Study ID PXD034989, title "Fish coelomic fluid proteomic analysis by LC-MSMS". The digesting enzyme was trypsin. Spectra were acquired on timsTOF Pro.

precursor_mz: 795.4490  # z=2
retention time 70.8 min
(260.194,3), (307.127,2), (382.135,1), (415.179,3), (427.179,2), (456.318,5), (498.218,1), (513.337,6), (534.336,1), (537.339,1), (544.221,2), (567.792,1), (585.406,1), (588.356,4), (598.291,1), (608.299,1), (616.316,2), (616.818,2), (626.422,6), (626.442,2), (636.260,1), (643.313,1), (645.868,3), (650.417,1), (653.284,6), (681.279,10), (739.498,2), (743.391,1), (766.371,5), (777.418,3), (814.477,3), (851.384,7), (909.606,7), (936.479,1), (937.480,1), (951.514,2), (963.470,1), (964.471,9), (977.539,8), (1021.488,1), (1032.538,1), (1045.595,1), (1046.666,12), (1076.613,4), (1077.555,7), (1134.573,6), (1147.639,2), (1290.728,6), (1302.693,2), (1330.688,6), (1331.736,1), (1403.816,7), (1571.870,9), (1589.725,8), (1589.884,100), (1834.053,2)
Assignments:
  1589.884 parent
  1046.666 y10
  681.279 b6
  964.471 b9
  1077.555 b10
  909.606 y9
  1403.816 y13
  851.384 b8
  1134.573 b11
  626.422 y6
  1330.688 b13
  513.337 y5
  653.284 a6
  1290.728 y12
  456.318 y4
  588.356 y11^2
  645.868 y12^2
  260.194 y2
  415.179 b4
  616.818 b12^2+i
  616.316 b12^2
  544.221 b5
  1302.693 a13
  739.498 y7
  567.792 b11^2
  382.135 int. DEH
Putative peptide: GELDEHLGILGPVIK (confidence 99%)
Mods: none; Formula: C72H120N18O22; Precursor mass error: +0.6 ppm; Observed mass: 1588.883 Da